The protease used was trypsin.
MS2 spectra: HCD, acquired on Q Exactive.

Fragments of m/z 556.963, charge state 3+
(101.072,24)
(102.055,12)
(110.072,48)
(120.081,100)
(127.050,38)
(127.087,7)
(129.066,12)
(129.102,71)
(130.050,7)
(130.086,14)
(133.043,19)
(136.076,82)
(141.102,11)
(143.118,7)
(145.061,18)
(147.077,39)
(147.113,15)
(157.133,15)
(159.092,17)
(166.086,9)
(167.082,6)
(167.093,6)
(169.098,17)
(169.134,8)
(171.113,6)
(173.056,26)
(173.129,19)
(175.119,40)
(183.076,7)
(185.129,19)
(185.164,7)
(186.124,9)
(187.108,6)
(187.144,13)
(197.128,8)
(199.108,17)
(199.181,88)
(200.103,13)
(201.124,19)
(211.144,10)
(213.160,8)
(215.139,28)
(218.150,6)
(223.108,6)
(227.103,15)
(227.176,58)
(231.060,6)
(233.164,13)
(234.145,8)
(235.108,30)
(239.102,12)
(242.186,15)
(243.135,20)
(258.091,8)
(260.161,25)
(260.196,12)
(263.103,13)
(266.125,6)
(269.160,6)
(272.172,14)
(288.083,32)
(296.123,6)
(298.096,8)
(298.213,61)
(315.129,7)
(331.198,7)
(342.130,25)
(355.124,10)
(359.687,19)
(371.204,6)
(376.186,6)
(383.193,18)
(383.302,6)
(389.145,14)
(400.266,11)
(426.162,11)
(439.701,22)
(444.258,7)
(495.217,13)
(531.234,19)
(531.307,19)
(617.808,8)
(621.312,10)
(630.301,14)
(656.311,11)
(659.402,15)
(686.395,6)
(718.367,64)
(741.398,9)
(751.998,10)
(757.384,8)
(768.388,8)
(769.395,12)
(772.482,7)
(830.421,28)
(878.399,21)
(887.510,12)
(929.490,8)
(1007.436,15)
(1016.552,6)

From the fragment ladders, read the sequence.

The precursor m/z of 556.963 at charge 3+ translates to a neutral mass of 1667.867 Da.

We read the y series from the C-terminus, starting from water plus a proton (19.018):
y1 147.113: +128.095 = K
y2 234.145: +87.032 = S
y3 371.204: +137.059 = H
y4 531.234: +160.030 = C(+57.02)
y5 630.301: +99.067 = V
y7 830.421: +200.120 = a mass that would fit L/I + S, or T + V
y8 929.490: +99.069 = V
From the final y ion to the whole peptide (MH+): 739.38 = an open gap

Reading the b ions from the N-terminus, with a proton (1.007) as the start:
b2 227.176: +226.169 = possibly L/I + L/I
b3 298.213: +71.037 = A

b 298.213 plus y 929.490 differs from the neutral mass plus two protons by 442.18 = an open gap

Partial sequence: [226.169 Da]A[442.18 Da]V[200.120 Da]VC[+57.0215]HSK.

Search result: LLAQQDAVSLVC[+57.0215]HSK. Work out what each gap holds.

LL weighs 226.168, for the gap of 226.169.
QQDA weighs 442.181, for the gap of 442.18.
SL weighs 200.116, for the gap of 200.120.
Peptide mass: 1667.866 Da (calculated).

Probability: 99%
Identified fragments:
m/z 199.181: a2
m/z 129.102: y1-H2O
m/z 718.367: b13²⁺
m/z 298.213: b3
m/z 227.176: b2
m/z 110.072: imm. H
m/z 830.421: y7
m/z 101.072: imm. Q
m/z 133.043: imm. C(cam)
m/z 531.234: y4
m/z 147.113: y1
m/z 130.086: y1-NH3
m/z 630.301: y5
m/z 769.395: y14-H2O²⁺
m/z 234.145: y2
m/z 929.490: y8
m/z 315.129: internal QDA
m/z 371.204: y3